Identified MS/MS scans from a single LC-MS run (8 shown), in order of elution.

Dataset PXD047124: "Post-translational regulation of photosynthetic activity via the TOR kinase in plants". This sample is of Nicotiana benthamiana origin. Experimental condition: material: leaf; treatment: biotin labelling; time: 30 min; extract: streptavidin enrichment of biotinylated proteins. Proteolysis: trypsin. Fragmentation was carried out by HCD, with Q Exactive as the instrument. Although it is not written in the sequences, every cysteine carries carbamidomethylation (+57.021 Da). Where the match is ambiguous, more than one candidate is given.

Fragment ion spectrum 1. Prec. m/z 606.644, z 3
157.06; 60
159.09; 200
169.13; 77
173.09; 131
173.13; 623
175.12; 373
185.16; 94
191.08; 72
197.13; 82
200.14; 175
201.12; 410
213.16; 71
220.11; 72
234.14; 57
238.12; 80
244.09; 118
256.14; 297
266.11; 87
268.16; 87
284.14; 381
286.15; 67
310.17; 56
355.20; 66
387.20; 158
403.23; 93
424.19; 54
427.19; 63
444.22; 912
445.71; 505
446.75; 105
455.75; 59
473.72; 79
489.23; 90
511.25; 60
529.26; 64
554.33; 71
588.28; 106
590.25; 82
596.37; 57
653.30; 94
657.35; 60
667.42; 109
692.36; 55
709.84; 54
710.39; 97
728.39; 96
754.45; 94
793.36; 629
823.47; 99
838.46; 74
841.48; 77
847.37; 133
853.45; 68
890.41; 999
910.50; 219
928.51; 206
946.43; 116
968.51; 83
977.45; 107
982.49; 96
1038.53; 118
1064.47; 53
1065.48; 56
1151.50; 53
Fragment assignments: 175.12 y1 +R; 387.20 y3 +PD; 444.22 y4 +G; 793.36 y6 +WY; 890.41 y7 +P; 445.71 y7++; 977.45 y8 +S; 489.23 y8++; 1064.47 y9 +S; 1151.50 y10 +S; 709.84 y13++ +PVA; 201.12 b2 +TV; 596.37 b6; 667.42 b7 +A; 754.45 b8 +S; 841.48 b9 +S; 928.51 b10 +S; 427.19 y4-NH3; 590.25 y5-NH3; 823.47 b9-H2O; 910.50 b10-H2O; 455.75 b10-H2O++; 173.13 a2; 169.13 internal PV-CO; 197.13 internal PV; 200.14 internal AK; 256.14 internal PW-CO; 268.16 internal PVA; 284.14 internal PW; 355.20 internal PVAS; 529.26 internal PVASSS; 159.09 Imm-W; 1065.48 y9 isotope
Best hit: TVAKPVASSSPWYGPDR, confident, 99%
Explained intensity: 74%
Bonds covered: 11 of 16
Order taken from the database: T1-V2, A3-K4, P5-V6, W12-Y13, P15-D16

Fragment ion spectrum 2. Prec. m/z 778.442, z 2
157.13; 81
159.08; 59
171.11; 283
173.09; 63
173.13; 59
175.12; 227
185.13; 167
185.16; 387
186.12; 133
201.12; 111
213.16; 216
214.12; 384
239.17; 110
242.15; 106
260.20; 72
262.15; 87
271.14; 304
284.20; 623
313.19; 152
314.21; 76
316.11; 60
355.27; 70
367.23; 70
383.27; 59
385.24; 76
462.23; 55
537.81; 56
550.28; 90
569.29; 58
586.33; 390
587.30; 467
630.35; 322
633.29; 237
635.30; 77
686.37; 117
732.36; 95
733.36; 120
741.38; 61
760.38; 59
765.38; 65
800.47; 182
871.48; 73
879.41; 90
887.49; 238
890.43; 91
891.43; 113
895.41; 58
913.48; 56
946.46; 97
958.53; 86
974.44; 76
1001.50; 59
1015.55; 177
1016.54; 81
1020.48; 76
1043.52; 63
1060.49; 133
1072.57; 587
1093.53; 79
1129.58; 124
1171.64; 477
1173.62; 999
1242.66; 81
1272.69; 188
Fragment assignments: 175.12 y1 +R; 630.35 y6; 800.47 y8 +GI; 887.49 y9 +S; 958.53 y10 +A; 1015.55 y11 +G; 1072.57 y12 +G; 1173.62 y13 +T; 587.30 y13++; 1272.69 y14 +V; 171.11 b2 +VA; 284.20 b3 +L; 383.27 b4 +V; 355.27 a4; 157.13 internal AL-CO; 159.08 internal TG; 173.13 internal VT-CO; 185.13 internal AL; 185.16 internal LV-CO; 201.12 internal VT; 213.16 internal LV; 314.21 internal LVT; 385.24 internal ALVT
Best hit: VALVTGGASGIGEGIVR, confident, 99%
Explained intensity: 54%
Bonds covered: 10 of 16
Order taken from the database: V1-A2, G10-I11, G12-V16

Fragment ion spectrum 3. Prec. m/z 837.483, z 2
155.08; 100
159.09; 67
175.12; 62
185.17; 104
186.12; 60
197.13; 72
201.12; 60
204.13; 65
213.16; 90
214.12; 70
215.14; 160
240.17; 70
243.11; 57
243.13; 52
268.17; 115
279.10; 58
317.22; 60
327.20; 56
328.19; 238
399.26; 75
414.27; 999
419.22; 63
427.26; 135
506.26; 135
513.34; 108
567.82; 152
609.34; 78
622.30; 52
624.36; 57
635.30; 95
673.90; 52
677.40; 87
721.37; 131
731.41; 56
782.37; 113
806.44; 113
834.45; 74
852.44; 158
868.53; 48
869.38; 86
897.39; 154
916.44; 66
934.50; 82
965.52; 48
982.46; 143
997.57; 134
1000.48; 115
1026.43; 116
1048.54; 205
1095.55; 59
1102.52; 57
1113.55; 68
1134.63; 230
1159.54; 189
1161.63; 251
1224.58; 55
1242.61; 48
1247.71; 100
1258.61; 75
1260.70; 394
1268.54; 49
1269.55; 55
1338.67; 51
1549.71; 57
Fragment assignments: 317.22 y3 +GIK; 414.27 y4 +P; 513.34 y5 +V; 868.53 y8 +QNI; 997.57 y9 +E; 1134.63 y10 +H; 567.82 y10++; 1247.71 y11 +L; 624.36 y11++; 673.90 y12++ +V; 731.41 y13++ +D; 213.16 b2 +IV; 328.19 b3 +D; 427.26 b4 +V; 677.40 b6 +LH; 806.44 b7 +E; 934.50 b8 +Q; 1048.54 b9 +N; 1161.63 b10 +I; 1260.70 b11 +V; 185.17 a2; 399.26 a4; 155.08 internal PG; 197.13 internal VP; 243.11 internal QN; 268.17 internal PGI; 327.20 internal NIV
Best hit: IVDVLHEQNIVPGIK, confident, 98%
Explained intensity: 57%
Bonds covered: 11 of 14
Order taken from the database: I1-V2, G13-K15
Probable co-eluting peptide: EIETYHNLLEGGQEDFESSGAGK [z=3] - 204.13 y2; 243.13 b2; 419.22 y5; 506.26 y6; 635.30 y7; 782.37 y8; 897.39 y9; 1000.48 b8; 1026.43 y10; 1242.61 b10; 1268.54 y13

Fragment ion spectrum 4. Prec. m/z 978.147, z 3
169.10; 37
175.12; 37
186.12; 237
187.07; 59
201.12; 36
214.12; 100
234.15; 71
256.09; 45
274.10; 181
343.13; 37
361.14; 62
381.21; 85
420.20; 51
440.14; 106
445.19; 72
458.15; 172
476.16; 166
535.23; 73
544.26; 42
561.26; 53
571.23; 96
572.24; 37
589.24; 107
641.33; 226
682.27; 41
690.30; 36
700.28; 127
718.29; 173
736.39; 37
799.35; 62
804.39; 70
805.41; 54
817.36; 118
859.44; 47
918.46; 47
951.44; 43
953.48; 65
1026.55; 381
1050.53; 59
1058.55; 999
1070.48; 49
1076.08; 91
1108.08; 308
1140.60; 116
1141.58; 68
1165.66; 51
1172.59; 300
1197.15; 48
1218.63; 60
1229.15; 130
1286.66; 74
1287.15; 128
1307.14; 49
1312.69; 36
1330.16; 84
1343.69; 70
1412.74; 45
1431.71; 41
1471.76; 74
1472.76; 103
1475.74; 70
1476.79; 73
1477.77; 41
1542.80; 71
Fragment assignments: 234.15 y2 +SK; 381.21 y3 +F; 641.33 y5 +PY; 804.39 y6 +Y; 951.44 y7 +M[Oxidation]; 953.48 y16++; 1058.55 y18++ +PI; 1108.08 y19++ +V; 1172.59 y20++ +E; 1229.15 y21++ +L; 1286.66 y22++ +D; 1330.16 y23++ +S; 274.10 b3 +SGE; 361.14 b4 +S; 476.16 b5 +D; 589.24 b6 +L; 718.29 b7 +E; 817.36 b8 +V; 1026.55 y18-CH4SO++; 1076.08 y19-CH4SO++; 1140.60 y20-CH4SO++; 1197.15 y21-CH4SO++; 256.09 b3-H2O; 343.13 b4-H2O; 458.15 b5-H2O; 571.23 b6-H2O; 700.28 b7-H2O; 799.35 b8-H2O; 561.26 a6; 690.30 a7; 187.07 internal GE; 201.12 internal TV; 445.19 internal ESDL
Best hit: SGESDLEVPIAIRPTSETVM[Oxidation]YPYFSK, fairly confident, 90%
Explained intensity: 70%
Bonds covered: 12 of 25
Order taken from the database: S1-E3, P9-I10, A11-V19, P22-Y23, S25-K26

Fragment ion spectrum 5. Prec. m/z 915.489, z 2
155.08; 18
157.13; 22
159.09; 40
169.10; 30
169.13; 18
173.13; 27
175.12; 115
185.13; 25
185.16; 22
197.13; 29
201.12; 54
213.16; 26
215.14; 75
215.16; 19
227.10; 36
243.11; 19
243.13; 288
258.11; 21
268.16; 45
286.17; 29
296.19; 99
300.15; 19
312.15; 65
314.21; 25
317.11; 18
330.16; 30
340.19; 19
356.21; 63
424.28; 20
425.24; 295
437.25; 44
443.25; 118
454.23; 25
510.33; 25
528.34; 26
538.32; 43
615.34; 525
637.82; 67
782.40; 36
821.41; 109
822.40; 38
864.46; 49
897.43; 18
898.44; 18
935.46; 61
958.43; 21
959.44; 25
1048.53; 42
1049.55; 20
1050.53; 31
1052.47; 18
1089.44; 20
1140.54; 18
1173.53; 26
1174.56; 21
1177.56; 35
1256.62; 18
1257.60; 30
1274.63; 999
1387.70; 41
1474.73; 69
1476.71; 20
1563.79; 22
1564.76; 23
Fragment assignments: 175.12 y1 +R; 437.25 y3 +VY; 821.41 y7; 935.46 y8 +N; 1048.53 y9 +L; 1177.56 y10 +E; 1274.63 y11 +P; 637.82 y11++; 1387.70 y12 +I; 1474.73 y13 +S; 243.13 b2 +IE; 356.21 b3 +I; 443.25 b4 +S; 1256.62 y11-H2O; 1257.60 y11-NH3; 425.24 b4-H2O; 538.32 b5-H2O; 215.14 a2; 169.10 internal PA; 173.13 internal IS-CO; 201.12 internal IS; 227.10 internal PE; 296.19 internal ISI-H2O; 312.15 internal EIS-H2O; 314.21 internal ISI; 330.16 internal EIS; 340.19 internal IPE; 454.23 internal PELN
Best hit: IEISIPELNPATDVYR, confident, 99%
Explained intensity: 68%
Bonds covered: 10 of 15
Order taken from the database: I1-E2, P10-D13, V14-Y15

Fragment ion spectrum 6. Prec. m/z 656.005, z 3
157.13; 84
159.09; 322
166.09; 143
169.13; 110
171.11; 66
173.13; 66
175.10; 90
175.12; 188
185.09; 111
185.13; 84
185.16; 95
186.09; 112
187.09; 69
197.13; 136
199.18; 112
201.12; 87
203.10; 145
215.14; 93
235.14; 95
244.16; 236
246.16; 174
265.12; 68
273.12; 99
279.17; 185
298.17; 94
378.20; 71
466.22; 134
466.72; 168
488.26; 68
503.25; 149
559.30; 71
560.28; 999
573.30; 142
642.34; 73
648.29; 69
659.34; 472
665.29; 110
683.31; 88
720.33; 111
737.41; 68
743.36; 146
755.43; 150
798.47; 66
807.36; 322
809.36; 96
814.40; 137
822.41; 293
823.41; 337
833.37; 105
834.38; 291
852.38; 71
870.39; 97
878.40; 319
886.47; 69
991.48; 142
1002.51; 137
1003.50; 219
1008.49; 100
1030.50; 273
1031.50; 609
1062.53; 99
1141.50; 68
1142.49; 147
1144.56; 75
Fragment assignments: 244.16 y2 +PK; 573.30 y6; 720.33 y7 +M[Oxidation]; 807.36 y8 +S; 878.40 y9 +A; 991.48 y10 +L; 1062.53 y11 +A; 203.10 b2 +TT; 559.30 b6; 743.36 y8-CH4SO; 814.40 y9-CH4SO; 185.09 b2-H2O; 298.17 b3-H2O; 755.43 b8-H2O; 886.47 b9-H2O; 175.10 a2
Best hit: TTLTAALTMALASM[Oxidation]GNSAPK, fairly confident, 90%
Explained intensity: 23%
Bonds covered: 9 of 19
Order taken from the database: L3-A6, L7-M9, G15-A18, P19-K20

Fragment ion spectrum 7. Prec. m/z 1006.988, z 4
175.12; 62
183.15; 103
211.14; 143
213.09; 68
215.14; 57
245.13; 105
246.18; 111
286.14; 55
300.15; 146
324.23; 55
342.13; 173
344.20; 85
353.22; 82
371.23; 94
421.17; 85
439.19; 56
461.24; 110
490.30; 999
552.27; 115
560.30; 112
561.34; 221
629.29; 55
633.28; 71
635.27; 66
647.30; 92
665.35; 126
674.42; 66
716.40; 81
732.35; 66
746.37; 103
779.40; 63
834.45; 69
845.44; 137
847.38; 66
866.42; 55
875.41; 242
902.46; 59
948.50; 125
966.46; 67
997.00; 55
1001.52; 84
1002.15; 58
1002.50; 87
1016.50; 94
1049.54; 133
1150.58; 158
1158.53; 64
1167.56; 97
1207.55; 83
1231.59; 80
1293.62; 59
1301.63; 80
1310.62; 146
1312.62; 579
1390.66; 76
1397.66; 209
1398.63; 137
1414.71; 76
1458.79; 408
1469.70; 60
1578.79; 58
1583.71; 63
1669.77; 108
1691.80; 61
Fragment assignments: 246.18 y2 +VK; 490.30 y4 +PF; 561.34 y5 +A; 674.42 y6 +L; 834.45 y7 +C; 948.50 y8 +N; 1049.54 y9 +T; 1150.58 y10 +T; 1310.62 y11 +C; 1397.66 y12 +S; 1669.77 y15 +SNA; 997.00 y18++ +PII; 1167.56 y21++ +PDE; 286.14 b3 +GDI; 647.30 b6 +PTY; 746.37 b7 +V; 845.44 b8 +V; 902.46 b9 +G; 1001.52 b10 +V; 1301.63 b13 +NAD; 1414.71 b14 +L; 1691.80 b16 +YN; 629.29 b6-H2O; 183.15 internal IP-CO; 211.14 internal IP; 213.09 internal PD; 245.13 internal PF; 300.15 internal ADL; 324.23 internal PII; 342.13 internal PDE; 344.20 internal PFV; 461.24 internal PTYV; 552.27 internal PDEPI; 665.35 internal PDEPII
Best hit: GDIPTYVVGVNADLYNPDEPIISNASCTTNCLAPFVK, confident, 99%
Explained intensity: 58%
Bonds covered: 21 of 36
Order taken from the database: G1-I3, P4-Y6, N11-D13, Y15-N16, P17-E19, P20-I22, S23-A25, P34-F35, V36-K37

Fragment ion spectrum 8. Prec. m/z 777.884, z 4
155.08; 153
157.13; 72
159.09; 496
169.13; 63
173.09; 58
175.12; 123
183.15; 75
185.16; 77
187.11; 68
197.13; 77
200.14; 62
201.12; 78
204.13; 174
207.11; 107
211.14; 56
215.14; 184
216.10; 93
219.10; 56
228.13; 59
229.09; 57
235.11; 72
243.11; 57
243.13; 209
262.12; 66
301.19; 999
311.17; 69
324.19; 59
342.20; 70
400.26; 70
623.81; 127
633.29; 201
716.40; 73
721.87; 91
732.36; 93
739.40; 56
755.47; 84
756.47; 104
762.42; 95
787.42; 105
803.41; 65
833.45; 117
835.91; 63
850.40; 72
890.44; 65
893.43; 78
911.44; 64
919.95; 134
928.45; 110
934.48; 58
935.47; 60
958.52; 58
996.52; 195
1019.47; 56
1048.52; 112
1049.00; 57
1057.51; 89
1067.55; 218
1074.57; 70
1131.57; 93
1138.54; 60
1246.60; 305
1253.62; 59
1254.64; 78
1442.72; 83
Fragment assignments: 204.13 y2 +GK; 301.19 y3 +P; 400.26 y4 +V; 762.42 y7 +TNF; 833.45 y8 +A; 996.52 y9 +Y; 1067.55 y10 +A; 1253.62 y11 +W; 155.08 b2 +GP; 1131.57 b11; 1246.60 b12 +D; 623.81 b12++; 1442.72 b14 +PV; 721.87 b14++; 835.91 b16++ +NN; 928.45 b18++ +NA; 1138.54 b21++ +WAY; 187.11 y2-NH3; 919.95 b18-NH3++; 169.13 internal PV-CO; 173.09 internal AT; 183.15 internal PL-CO; 197.13 internal PV; 200.14 internal NL-CO; 207.11 internal AY-CO; 211.14 internal PL; 215.14 internal LE-CO; 216.10 internal TN; 228.13 internal NL; 229.09 internal NN; 235.11 internal AY; 243.13 internal LE; 262.12 internal NF; 311.17 internal PVN; 159.09 Imm-W
Best hit: GPLENLADHLADPVNNNAWAYATNFVPGK, fairly confident, 90%
Explained intensity: 69%
Bonds covered: 13 of 28
Order taken from the database: G1-P2, L3-A11, P13-V14, N17-A18, T23-F25, G28-K29